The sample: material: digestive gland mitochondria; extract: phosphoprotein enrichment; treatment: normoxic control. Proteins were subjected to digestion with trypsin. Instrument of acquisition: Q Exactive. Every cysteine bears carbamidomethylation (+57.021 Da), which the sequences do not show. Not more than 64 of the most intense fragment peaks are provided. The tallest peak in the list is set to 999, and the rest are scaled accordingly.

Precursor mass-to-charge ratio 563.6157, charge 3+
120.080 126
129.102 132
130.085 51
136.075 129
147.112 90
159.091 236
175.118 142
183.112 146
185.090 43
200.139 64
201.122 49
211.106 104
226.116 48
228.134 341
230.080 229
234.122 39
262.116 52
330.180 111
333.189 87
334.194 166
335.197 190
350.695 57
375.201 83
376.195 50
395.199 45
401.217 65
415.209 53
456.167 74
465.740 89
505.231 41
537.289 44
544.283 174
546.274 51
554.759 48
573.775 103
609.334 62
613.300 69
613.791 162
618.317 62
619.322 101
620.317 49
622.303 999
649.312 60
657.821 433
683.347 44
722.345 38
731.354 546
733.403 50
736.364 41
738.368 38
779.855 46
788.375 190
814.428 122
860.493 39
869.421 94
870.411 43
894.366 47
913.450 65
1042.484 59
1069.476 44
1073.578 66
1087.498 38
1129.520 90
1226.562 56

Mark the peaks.
y1 175.118; y3 376.195; y5 544.283; y6^2+ 350.695; y8^2+ 465.740; y10^2+ 573.775; y11^2+ 622.303; y12^2+ 657.821; y13^2+ 731.354; y14^2+ 788.375; b2 228.134; b3 375.201; y8-17 913.450; y9-17 1042.484; y10-17 1129.520; y11-17 1226.562; y11-17^2+ 613.791; y12-17^2+ 649.312; y13-18^2+ 722.345; b2-17 211.106; b6-17 613.300; a2 200.139; internal-PS 185.090; internal-NF-28 234.122; internal-NF 262.116; Imm-F 120.080

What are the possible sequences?
LNFAPSETERPASNR
Certainty: near certain, 99%
Competing matches: -

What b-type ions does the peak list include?
b2 and b3.

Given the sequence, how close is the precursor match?
The calculated m/z is 563.6165, so the error is -1.5 ppm.

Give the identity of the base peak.
mz=622.303; ion=y11^2+; description=the last 11 residues (PSETERPASNR), charge 2+